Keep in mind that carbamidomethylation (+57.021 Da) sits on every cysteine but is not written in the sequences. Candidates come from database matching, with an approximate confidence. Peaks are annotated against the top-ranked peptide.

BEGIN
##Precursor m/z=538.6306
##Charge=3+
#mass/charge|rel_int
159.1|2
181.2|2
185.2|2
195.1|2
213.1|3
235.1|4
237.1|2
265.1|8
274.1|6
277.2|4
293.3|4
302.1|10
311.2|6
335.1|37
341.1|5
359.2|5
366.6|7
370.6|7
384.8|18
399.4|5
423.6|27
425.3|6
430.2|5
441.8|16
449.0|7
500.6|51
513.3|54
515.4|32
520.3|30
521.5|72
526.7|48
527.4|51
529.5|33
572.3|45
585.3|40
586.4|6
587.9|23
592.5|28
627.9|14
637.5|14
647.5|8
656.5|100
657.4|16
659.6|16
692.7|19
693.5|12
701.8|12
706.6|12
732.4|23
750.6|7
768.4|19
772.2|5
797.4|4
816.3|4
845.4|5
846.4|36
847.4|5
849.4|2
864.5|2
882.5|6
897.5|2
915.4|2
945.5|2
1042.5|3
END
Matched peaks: 585.3 (y5); 293.3 (y5 2+); 732.4 (y6 +F); 846.4 (y7 +N); 423.6 (y7 2+); 945.5 (y8 +V); 1042.5 (y9 +P); 521.5 (y9 2+); 237.1 (b4 2+); 572.3 (b5 +V); 335.1 (b6 2+ +P); 768.4 (b7 +V); 384.8 (b7 2+); 882.5 (b8 +N); 441.8 (b8 2+); 515.4 (b9 2+ +F); 864.5 (b8-H2O); 586.4 (y5 M+1); 847.4 (y7 M+1)
Candidate peptides: {"K(+4)NPEVPVNFAEFSK(+4)": "98%"}
Mods: a SILAC label on K1 and a SILAC label on K14
Elemental formula: C74H104[2H]8N18O22
Calculated mass: 1612.8701 Da
Error: -0.1 ppm
Matched intensity: 37%
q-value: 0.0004
Source protein: High mobility group protein B3 (HMGB3, O15347)
Location: 30-43
Species: Homo sapiens
Order not fixed by the main ion series: K1-E4, A10-K14

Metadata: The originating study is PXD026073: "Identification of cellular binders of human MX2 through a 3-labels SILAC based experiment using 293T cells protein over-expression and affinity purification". The material is from Homo sapiens. Recorded for this sample: strain: 293T; material: cell lysate; extract: streptavidin affinity purification. The peptides come from proteins digested with trypsin. The measurements were made on LTQ Orbitrap Velos. Fragments were measured at unit resolution, so match them within 0.5 m/z.